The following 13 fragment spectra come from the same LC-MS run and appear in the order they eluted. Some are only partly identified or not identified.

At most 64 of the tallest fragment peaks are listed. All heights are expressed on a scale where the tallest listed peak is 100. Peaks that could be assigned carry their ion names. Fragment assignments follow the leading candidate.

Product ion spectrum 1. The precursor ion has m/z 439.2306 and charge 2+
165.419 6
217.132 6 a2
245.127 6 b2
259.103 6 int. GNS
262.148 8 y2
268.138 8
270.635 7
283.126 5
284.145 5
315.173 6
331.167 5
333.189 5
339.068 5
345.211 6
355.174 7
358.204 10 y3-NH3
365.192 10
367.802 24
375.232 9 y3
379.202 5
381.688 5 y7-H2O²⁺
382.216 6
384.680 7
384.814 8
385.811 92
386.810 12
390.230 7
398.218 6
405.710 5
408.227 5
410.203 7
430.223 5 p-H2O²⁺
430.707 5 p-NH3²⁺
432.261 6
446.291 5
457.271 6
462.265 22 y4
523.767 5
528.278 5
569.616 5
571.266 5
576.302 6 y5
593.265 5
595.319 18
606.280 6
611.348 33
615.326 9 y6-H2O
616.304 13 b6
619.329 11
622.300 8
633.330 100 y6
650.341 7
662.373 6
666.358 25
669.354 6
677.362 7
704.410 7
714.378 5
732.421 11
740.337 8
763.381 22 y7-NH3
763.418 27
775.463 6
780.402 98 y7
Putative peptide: PFGNSISR, almost certain, 99%

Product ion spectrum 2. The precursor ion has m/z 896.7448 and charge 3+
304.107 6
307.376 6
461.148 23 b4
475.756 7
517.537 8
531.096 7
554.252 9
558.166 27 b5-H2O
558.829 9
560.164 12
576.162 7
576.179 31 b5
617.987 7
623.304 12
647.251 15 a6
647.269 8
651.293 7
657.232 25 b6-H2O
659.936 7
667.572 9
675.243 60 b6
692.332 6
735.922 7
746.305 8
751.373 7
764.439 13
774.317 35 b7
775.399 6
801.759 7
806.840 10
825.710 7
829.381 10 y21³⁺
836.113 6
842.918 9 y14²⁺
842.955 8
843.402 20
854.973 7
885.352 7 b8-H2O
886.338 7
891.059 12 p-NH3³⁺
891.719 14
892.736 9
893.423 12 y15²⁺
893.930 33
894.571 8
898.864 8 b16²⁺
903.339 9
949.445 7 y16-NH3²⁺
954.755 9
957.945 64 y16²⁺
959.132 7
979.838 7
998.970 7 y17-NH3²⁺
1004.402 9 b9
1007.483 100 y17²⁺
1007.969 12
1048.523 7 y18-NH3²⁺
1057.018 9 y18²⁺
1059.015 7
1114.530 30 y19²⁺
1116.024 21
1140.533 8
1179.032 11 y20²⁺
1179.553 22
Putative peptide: DSEEDVVETPAVSH[Carbamidomethyl]DEHTHQEIK, less likely, 10%; DSEEDVVETPAVSHDEHTH[Carbamidomethyl]QEIK, less likely, 10%; DSEEDVVETPAVSHDEH[Carbamidomethyl]THQEIK, less likely, 10%
Same sequence; the site is what is uncertain.

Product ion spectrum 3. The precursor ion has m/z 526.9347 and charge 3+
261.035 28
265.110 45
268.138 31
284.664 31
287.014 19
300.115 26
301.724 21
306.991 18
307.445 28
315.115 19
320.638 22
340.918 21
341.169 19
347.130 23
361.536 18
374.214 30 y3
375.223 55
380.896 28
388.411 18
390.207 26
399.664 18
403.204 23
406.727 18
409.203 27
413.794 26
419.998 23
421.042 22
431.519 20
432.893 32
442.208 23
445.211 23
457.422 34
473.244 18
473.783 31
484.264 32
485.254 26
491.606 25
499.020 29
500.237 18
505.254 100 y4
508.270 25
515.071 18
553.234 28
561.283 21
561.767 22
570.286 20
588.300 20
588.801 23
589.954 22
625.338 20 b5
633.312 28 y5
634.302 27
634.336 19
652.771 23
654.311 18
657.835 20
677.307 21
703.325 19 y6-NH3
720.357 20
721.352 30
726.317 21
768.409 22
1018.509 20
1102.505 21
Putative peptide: [Carbamidomethyl]-IIGHFYASQMAQR, less likely, 30%; IIGH[Carbamidomethyl]FYASQMAQR, less likely, 10%
Same sequence; the site is what is uncertain.

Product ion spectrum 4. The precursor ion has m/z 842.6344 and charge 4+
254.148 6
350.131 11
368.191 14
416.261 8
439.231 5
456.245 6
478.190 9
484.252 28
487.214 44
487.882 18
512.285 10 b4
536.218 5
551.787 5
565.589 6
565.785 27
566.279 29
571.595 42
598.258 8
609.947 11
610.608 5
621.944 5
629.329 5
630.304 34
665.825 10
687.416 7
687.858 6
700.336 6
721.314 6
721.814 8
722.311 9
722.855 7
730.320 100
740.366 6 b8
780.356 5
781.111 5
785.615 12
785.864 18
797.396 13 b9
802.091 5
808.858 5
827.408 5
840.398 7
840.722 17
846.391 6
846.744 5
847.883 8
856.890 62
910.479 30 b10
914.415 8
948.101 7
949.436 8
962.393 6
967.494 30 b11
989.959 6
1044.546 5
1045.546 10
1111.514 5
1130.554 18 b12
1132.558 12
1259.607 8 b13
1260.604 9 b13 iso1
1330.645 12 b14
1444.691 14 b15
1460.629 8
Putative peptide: [Carbamidomethyl]-FPPLGGGGGIGYEANPGVPPATMSGSMM[Oxidation]GSDMVR, less likely, 10%; [Carbamidomethyl]-FPPLGGGGGIGYEANPGVPPATMSGSM[Oxidation]MGSDMVR, less likely, 10%; [Carbamidomethyl]-FPPLGGGGGIGYEANPGVPPATM[Oxidation]SGSMMGSDMVR, less likely, 5%; [Carbamidomethyl]-FPPLGGGGGIGYEANPGVPPATMSGSMMGSDM[Oxidation]VR, less likely, 5%
Same sequence; the site is what is uncertain.

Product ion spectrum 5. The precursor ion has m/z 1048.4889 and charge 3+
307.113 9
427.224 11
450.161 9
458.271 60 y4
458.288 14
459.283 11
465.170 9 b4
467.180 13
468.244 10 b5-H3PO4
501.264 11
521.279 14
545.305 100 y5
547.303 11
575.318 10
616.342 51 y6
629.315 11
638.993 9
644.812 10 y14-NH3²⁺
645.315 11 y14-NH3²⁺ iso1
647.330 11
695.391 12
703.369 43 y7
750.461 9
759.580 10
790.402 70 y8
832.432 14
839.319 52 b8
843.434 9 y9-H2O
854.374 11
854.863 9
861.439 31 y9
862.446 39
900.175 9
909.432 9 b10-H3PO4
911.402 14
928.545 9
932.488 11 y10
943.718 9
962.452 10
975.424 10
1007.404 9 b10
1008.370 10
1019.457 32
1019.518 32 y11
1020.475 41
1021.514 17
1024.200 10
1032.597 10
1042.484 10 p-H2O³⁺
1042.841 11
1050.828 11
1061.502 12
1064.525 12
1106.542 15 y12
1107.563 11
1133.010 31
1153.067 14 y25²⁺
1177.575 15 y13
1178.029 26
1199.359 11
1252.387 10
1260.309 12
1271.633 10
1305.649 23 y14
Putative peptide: TS[Phospho]PVTASDPAGPSYAAATLQASSAASSASPVSR, more likely than not, 75%; T[Phospho]SPVTASDPAGPSYAAATLQASSAASSASPVSR, less likely, 5%
Same sequence; the site is what is uncertain.

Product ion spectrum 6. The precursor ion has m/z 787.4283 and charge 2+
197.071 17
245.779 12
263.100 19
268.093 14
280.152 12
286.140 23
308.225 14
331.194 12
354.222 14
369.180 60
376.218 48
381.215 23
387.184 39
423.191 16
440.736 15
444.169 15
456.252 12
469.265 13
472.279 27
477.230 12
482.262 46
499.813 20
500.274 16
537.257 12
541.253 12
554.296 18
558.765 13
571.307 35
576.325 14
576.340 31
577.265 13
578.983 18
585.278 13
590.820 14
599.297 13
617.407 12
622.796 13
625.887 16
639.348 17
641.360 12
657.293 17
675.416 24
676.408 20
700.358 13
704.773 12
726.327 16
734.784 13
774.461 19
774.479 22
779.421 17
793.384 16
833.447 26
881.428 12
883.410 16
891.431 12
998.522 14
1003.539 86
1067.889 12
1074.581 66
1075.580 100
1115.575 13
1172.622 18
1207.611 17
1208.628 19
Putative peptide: no reliable match

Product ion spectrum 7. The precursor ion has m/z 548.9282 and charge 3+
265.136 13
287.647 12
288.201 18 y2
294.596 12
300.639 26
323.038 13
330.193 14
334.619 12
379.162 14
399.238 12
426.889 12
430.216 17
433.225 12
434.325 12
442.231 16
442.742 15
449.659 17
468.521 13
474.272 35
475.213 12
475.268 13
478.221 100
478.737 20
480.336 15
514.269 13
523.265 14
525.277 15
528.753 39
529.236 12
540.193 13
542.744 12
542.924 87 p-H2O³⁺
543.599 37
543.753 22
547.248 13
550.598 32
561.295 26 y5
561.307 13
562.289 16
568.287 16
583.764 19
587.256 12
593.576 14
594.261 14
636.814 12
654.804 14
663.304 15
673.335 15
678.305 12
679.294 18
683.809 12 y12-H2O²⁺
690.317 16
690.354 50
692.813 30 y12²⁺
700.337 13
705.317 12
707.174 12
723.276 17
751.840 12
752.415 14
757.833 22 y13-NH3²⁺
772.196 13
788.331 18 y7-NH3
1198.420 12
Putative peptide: LFSLELVDESGEIR with a calcium ion in place of two protons (+37.947 Da); the site is not settled, about even, 40%

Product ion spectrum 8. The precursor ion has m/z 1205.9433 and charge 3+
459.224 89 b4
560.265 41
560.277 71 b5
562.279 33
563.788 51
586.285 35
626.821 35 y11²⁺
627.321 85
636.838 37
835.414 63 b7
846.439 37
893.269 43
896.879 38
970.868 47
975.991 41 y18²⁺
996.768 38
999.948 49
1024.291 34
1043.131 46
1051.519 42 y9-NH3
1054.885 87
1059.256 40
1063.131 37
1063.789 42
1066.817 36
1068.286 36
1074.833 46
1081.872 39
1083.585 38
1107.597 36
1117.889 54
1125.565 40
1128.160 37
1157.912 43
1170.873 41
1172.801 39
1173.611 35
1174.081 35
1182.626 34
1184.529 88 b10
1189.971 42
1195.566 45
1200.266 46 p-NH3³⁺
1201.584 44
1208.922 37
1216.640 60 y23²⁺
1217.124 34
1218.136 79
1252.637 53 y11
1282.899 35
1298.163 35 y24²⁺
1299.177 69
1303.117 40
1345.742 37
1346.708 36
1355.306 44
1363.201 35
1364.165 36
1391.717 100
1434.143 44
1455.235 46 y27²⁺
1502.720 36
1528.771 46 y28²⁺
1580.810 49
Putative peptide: VMEVTFQGEYPATLVSQGAEIIPSGTEH[Carbamidomethyl]PVFPK, less likely, 30%; VMEVTFQGEYPATLVSQGAEIIPSGTE[Carbamidomethyl]HPVFPK, less likely, 5%
Same sequence; the site is what is uncertain.

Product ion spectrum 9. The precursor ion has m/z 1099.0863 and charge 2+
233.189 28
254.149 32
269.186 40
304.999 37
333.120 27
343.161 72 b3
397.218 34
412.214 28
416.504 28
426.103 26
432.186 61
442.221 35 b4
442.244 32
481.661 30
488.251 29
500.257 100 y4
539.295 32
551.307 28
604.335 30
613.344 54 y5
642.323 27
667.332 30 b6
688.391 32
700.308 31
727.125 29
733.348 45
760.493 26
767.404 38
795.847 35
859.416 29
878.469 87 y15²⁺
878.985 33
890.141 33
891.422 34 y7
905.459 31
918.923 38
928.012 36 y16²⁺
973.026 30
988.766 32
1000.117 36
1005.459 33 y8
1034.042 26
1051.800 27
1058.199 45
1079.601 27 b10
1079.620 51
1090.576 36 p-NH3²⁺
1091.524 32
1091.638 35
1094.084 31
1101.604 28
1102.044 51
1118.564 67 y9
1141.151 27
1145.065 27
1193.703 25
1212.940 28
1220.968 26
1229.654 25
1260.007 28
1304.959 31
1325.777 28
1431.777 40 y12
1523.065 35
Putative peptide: [Carbamidomethyl]-GLDVPQVSLIINYDLPNNR, more likely than not, 75%

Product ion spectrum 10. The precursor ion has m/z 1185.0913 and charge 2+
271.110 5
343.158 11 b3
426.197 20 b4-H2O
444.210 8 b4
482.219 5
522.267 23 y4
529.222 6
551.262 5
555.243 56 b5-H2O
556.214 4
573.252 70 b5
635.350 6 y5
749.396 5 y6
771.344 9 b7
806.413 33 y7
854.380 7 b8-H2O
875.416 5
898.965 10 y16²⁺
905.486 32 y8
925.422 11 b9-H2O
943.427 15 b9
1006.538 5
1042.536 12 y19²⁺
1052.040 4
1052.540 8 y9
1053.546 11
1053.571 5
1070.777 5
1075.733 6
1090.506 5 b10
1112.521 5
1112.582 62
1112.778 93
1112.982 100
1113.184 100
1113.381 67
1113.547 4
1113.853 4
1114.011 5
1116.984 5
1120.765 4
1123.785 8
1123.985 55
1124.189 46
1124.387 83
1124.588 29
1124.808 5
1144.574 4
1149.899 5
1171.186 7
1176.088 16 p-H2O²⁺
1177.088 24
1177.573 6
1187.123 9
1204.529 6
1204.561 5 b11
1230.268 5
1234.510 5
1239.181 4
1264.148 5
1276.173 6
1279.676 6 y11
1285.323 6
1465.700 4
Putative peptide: [Carbamidomethyl]-VEGTEPTTAFNLFVGNLNFNK, more likely than not, 75%

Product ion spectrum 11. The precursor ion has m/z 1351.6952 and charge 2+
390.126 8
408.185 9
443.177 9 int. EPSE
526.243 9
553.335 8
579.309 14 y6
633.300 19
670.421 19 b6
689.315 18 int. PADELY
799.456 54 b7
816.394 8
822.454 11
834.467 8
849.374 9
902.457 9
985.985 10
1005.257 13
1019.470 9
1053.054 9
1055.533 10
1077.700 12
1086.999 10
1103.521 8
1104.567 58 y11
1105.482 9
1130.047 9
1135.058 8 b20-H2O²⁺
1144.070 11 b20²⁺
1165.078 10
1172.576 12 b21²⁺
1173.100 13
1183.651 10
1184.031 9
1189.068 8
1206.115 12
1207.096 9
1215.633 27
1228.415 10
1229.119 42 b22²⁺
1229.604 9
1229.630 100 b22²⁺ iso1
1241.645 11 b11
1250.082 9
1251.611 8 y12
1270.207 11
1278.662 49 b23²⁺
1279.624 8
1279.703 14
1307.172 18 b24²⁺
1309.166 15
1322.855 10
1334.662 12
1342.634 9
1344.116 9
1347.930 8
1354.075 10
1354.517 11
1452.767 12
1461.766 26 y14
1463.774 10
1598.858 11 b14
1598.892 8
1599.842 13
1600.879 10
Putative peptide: KLDVTIEPSEEPLFPADELYGIVGA, highly likely, 90%

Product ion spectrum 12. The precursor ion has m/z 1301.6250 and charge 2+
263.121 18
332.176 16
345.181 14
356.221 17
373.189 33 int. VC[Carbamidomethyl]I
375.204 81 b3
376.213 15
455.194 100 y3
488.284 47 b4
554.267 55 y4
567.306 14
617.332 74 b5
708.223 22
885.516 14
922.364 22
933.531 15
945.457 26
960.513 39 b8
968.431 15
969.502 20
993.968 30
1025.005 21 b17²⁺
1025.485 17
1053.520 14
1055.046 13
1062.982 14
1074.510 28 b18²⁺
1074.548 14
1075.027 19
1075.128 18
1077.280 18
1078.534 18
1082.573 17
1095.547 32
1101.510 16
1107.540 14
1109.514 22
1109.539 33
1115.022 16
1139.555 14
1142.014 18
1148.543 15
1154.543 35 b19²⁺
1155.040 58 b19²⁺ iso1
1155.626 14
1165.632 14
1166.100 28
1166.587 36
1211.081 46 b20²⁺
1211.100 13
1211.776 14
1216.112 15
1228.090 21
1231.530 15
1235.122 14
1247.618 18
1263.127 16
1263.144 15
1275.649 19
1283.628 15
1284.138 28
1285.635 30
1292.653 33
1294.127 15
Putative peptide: NFLIEPFVPHSQAEEFYVC[Carbamidomethyl]IY, more likely than not, 80%

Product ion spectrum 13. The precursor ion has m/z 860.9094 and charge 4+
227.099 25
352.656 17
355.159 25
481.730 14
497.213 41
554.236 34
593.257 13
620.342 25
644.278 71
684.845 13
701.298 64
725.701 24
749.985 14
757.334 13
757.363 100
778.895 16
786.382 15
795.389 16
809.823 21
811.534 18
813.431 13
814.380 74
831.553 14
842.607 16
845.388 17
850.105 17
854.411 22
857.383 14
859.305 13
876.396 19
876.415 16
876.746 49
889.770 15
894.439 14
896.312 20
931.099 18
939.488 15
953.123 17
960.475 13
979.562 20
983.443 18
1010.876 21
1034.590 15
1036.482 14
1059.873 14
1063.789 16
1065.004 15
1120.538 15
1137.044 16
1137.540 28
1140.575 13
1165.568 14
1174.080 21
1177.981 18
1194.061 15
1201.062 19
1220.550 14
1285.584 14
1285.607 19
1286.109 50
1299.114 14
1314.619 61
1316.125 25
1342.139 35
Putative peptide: unassigned

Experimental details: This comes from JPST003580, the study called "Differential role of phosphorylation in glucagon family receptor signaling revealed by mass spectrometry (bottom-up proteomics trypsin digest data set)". The sample derives from Homo sapiens. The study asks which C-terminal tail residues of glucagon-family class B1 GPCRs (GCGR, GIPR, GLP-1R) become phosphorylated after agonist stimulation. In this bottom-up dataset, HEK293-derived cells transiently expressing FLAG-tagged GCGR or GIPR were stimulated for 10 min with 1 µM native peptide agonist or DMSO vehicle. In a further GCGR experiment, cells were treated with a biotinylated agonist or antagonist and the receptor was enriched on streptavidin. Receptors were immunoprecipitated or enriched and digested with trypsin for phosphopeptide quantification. Sample conditions: strain: FreeStyle 293-F; material: cells; treatment: biotinylated GCGR antagonist; dose: 1 µM; time: 10 min. The protease here was trypsin.